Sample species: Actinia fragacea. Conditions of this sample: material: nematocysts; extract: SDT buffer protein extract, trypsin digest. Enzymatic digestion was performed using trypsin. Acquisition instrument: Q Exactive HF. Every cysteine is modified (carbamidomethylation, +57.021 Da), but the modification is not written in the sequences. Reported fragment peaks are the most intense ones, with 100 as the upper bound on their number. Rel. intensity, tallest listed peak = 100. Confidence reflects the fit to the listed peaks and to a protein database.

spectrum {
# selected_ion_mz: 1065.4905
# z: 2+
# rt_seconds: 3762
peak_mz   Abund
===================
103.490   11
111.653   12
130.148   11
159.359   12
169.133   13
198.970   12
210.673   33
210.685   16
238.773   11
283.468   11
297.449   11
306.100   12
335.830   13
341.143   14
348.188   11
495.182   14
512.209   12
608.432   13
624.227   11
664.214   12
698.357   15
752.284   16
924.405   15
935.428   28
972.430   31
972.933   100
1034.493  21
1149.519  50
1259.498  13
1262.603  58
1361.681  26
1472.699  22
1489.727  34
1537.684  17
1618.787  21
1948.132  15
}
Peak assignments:
348.188  y3 +NSK
935.428  y8
1034.493  y9 +V
1149.519  y10 +D
1262.603  y11 +I
1361.681  y12 +V
1489.727  y14 +GA
1618.787  y15 +E
512.209  b5
1472.699  y14-NH3
495.182  b5-NH3
624.227  b6-NH3
752.284  b8-NH3
341.143  PNE internal
Putative peptide: NGPNEEGAVIDVTDELENSK (0.90)
Chemical formula: C87H140N24O38 | Monoisotopic mass: 2128.9760 Da | Share of listed intensity explained: 45% | Bond coverage: 8 of 19 | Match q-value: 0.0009 | Protein match: Ribosomal protein S6 kinase (LOC116305820, A0A6P8IWA5) | Position in protein: 31-50 | Order not shown by the fragments: N1-E5, G7-A8, T13-E17, N18-K20